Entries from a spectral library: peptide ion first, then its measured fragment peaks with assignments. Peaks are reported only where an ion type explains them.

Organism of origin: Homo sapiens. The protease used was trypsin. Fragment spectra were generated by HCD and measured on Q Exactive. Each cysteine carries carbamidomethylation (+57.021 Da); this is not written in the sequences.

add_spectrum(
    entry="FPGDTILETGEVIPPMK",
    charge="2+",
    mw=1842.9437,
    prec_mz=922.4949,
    mz_array=np.array([129.104, 147.115, 217.137, 270.113, 375.211, 417.184, 472.264, 848.964, 873.442, 1100.573, 1160.556, 1259.614, 1372.685, 1599.847]),
    intensity_array=np.array([65, 77, 63, 105, 113, 87, 1000, 62, 66, 177, 78, 66, 92, 62]),
    assignment=["y1-18", "y1", "a2", "internal PGD", "y3", "b4", "y4", "y16(2+)", "b8", "y10", "b11", "b12", "b13", "y15"]
)
ID confidence: 99%

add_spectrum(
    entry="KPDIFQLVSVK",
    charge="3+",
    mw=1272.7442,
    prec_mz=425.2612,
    mz_array=np.array([101.072, 120.082, 129.103, 130.088, 147.115, 159.113, 187.111, 213.091, 213.164, 226.157, 246.184, 326.176, 333.216, 341.190, 432.289, 454.271, 545.370, 601.342, 656.402, 729.402]),
    intensity_array=np.array([235, 1000, 168, 100, 216, 59, 48, 48, 64, 55, 80, 90, 305, 57, 266, 371, 214, 226, 157, 125]),
    assignment=["Q immonium", "F immonium", "y1-18", "y1-17", "y1", "internal VS-28", "internal VS", "internal PD", "internal LV", "b2", "y2", "internal PDI", "y3", "b3", "y4", "b4", "y5", "b5", "y6-17", "b6"]
)
ID confidence: 99%